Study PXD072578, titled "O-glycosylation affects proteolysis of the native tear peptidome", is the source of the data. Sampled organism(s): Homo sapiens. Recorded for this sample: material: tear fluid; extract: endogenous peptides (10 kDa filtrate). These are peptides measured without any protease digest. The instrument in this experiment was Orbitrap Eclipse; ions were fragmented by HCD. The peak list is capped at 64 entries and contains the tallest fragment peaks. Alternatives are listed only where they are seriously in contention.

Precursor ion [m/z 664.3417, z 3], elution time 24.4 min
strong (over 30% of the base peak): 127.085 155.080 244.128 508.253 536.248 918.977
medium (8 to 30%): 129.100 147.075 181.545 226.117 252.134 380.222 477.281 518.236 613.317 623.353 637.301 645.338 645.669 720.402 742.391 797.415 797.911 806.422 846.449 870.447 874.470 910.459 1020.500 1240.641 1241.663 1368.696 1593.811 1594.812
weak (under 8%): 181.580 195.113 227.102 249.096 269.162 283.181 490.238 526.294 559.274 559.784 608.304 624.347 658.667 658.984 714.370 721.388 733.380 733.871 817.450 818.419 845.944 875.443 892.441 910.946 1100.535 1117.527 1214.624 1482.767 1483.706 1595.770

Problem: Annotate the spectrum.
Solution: 127.085 is a2, 147.075 is y1, 155.080 is b2, 195.113 is internal PP, 226.117 is y2-H2O, 227.102 is y2-NH3, 244.128 is y2, 252.134 is b3, 477.281 is internal PPPGK, 490.238 is b5-H2O, 508.253 is b5, 526.294 is y5, 559.274 is b11(2+), 623.353 is y6, 645.338 is y19(3+), 645.669 is y19(3+) iso1, 658.667 is precursor-NH3(3+), 720.402 is y7, 733.380 is b15(2+), 733.871 is y15-NH3(2+), 742.391 is y15(2+), 797.911 is y16-NH3(2+), 806.422 is y16(2+), 817.450 is y8, 870.447 is y17(2+), 874.470 is y9, 892.441 is b9, 910.459 is y18-NH3(2+), 918.977 is y18(2+), 1100.535 is b11-NH3, 1368.696 is b14, 1594.812 is y16-NH3

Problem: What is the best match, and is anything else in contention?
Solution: GPPQQGGNRPQGPPPPGKPQ
Confidence in the match: firm